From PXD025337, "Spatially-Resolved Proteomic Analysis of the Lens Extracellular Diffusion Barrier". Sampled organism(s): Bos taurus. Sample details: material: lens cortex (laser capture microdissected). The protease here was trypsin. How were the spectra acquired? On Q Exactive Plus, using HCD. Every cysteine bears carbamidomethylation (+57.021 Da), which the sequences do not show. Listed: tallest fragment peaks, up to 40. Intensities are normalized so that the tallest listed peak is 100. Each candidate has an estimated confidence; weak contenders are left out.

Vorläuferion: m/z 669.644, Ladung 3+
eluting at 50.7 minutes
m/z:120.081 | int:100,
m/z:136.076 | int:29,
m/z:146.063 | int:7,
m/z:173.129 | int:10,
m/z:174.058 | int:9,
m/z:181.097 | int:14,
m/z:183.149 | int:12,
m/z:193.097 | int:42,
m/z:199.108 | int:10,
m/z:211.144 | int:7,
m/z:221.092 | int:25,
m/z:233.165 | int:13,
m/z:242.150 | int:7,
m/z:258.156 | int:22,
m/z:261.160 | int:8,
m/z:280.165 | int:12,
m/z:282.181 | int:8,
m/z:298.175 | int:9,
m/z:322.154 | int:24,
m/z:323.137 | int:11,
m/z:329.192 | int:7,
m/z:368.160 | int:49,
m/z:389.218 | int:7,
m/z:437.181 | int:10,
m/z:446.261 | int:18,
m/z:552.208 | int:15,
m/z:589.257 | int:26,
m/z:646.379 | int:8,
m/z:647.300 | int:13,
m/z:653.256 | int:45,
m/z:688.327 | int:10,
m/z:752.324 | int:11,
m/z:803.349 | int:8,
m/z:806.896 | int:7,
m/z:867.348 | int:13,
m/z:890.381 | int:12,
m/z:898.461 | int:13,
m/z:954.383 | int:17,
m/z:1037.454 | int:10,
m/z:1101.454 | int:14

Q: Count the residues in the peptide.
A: Its length is 17 residues.

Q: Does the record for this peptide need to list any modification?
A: Yes, record oxidation on M16.

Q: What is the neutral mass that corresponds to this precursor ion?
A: Result 2005.910 Da; calc: (m/z − 1.00728) × 3.

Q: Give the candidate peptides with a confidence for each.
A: GYFIQPTVFSDVTDDM[Oxidation]R 0.99

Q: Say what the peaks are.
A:
120.081	imm(F)
368.160	b3+
653.256	y5+
193.097	a2+
136.076	imm(Y)
589.257	y5-CH4SO+
221.092	b2+
322.154	y2+
258.156	y2-CH4SO+
954.383	y8+
552.208	y4+
1101.454	y9+
181.097	int(PT-H2O)
647.300	int(PTVFSD)
867.348	y7+
233.165	int(FI-CO)
890.381	y8-CH4SO+
280.165	int(PTV-H2O)
752.324	y6+
1037.454	y9-CH4SO+
437.181	y3+
199.108	int(PT)
688.327	y6-CH4SO+
298.175	int(PTV)
261.160	int(FI)
803.349	y7-CH4SO+
389.218	int(FIQ)
242.150	int(IQ)

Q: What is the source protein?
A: Aldehyde dehydrogenase 1A1 (ALDH1A1, P48644), residues 379 to 395.

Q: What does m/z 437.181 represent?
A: The peak at m/z 437.181 comes from y3+, that is, the last 3 residues (DMR), charge 1+.